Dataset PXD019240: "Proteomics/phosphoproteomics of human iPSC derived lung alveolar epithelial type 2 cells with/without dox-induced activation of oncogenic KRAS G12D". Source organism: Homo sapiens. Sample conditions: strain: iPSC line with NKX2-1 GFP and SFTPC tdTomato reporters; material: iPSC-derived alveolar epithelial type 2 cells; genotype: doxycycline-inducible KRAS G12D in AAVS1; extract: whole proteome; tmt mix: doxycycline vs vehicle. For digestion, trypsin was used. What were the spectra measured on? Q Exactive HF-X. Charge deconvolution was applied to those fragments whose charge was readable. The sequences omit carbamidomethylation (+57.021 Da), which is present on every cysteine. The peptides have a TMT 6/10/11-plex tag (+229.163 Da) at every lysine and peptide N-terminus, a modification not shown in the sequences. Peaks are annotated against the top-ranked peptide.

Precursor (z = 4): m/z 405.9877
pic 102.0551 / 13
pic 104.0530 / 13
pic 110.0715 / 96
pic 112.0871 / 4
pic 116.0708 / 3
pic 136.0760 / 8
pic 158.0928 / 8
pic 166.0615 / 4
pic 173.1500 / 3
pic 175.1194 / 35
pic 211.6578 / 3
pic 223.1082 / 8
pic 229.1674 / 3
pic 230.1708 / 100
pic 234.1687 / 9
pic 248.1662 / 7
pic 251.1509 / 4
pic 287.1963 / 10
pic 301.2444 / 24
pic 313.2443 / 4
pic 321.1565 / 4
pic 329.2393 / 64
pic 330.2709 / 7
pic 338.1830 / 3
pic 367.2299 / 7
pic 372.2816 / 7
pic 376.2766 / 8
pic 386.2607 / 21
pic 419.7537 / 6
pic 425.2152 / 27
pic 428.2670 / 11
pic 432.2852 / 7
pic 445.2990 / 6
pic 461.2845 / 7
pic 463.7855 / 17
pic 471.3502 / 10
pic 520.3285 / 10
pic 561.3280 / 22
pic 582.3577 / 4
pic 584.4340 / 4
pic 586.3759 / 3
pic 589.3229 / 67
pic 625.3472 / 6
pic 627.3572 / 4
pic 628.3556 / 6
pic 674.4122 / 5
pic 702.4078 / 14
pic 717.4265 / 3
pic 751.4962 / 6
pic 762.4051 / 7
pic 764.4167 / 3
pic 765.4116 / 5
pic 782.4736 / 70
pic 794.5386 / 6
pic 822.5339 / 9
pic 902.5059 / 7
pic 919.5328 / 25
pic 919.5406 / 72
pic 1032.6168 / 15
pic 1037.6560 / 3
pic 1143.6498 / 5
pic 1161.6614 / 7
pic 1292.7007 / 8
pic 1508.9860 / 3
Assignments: 102.0551 -> imm. E, 104.0530 -> imm. M, 110.0715 -> imm. H, 112.0871 -> imm. R-NH3, 136.0760 -> imm. Y, 158.0928 -> y1-NH3, 175.1194 -> y1, 230.1708 -> tag ion, 251.1509 -> int. LH, 301.2444 -> a1, 321.1565 -> y2-NH3, 329.2393 -> b1, 338.1830 -> y2, 425.2152 -> y3, 432.2852 -> a2, 445.2990 -> int. KS, 561.3280 -> a3, 582.3577 -> int. HKS, 589.3229 -> b3, 674.4122 -> a4, 702.4078 -> b4, 782.4736 -> y4, 902.5059 -> y5-NH3, 919.5328 -> y5, 1032.6168 -> y6, 1143.6498 -> y7-H2O, 1161.6614 -> y7, 1292.7007 -> y8
Putative peptide: VMELHKSYR
Conf.: 99%
Monoisotopic mass: 1619.9223 Da
Precursor error: -0.4 ppm
Bond coverage: 8 of 8
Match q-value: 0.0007
Protein match: Protein 4.1 (EPB41, P11171)
Organism: Homo sapiens
Measured neutral mass: 1619.922 Da
Stretches of unproven order: none